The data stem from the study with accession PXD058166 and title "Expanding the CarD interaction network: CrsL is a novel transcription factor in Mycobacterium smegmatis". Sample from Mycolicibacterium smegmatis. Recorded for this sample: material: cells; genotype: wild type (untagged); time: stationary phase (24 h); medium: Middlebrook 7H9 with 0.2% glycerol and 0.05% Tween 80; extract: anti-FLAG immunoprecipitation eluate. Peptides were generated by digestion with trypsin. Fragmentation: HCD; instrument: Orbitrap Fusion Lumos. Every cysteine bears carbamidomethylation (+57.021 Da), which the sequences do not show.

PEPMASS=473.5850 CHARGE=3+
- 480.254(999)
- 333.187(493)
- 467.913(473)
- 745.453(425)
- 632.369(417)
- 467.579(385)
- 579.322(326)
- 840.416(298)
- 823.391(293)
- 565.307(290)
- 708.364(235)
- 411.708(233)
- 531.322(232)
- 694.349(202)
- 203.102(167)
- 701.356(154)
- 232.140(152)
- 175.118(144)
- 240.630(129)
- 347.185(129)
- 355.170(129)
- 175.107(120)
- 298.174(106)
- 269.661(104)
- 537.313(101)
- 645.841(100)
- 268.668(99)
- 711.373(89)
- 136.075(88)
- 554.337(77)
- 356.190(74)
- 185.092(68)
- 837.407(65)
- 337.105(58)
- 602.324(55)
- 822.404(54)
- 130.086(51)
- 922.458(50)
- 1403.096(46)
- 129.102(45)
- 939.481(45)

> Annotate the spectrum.
175.118: y1+; 232.140: y2+; 240.630: y4++; 333.187: y3+; 347.185: b6-H2O++; 355.170: b3-NH3+; 356.190: b6++; 411.708: b7-H2O++; 467.579: precursor-H2O+++; 467.913: precursor-H2O+++ isotope; 480.254: y4+; 565.307: b5-NH3+; 579.322: y5+; 602.324: y10++; 645.841: y11++; 694.349: b6-NH3+; 708.364: y6+; 711.373: b6+; 822.404: b7-H2O+; 823.391: b7-NH3+; 837.407: y7+; 840.416: b7+; 922.458: b8-NH3+; 939.481: b8+

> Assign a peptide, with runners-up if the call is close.
QSRPIEEVFTGR
How sure: confident

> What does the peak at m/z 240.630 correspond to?
It is y4++ at m/z 240.630: the last 4 residues (FTGR), charge 2+.

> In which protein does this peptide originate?
Putative succinate-semialdehyde dehydrogenase [NADP(+)] (gabD2, A0R4Q0), residues 25 to 36.

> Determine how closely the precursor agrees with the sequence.
+1.3 ppm, based on a calculated m/z of 473.5844.